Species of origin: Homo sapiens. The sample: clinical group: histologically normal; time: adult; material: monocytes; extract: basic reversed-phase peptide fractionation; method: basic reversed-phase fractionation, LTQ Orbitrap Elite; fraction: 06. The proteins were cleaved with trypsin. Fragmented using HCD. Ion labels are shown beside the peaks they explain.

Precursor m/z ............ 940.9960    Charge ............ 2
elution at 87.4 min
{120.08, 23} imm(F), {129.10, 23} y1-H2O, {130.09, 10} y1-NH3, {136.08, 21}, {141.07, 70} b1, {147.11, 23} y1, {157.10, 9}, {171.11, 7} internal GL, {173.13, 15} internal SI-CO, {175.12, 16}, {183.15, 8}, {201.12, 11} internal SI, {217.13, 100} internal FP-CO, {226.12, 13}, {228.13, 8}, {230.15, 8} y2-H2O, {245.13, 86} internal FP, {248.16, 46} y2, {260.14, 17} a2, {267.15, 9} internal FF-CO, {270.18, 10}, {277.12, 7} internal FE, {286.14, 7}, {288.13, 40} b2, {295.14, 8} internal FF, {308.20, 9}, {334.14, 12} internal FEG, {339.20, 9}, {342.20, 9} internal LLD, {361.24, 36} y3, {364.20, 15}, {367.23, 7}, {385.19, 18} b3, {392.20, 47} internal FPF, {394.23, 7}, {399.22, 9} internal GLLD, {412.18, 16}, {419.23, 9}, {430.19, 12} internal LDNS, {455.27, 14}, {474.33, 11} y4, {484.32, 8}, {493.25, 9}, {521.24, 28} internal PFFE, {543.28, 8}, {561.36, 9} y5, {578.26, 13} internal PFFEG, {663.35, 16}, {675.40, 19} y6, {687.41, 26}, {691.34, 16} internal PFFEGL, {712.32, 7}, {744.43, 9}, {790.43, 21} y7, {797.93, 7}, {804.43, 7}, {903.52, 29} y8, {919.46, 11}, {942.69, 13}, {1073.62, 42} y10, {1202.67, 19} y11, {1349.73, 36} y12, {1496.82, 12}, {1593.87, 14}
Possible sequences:
  (+43.01)-PFPFFEGLLDNSIITK, probability 0.99
Formula: C90H133N19O25
Monoisotopic mass: 1879.9720 Da
Precursor error: +2.9 ppm
Intensity explained: 73%
Protein: Sp110 nuclear body protein (SP110, Q9HB58)
Taxon: Homo sapiens
Precursor neutral mass: 1879.977 Da
Residues whose order the peaks leave open: G7-L8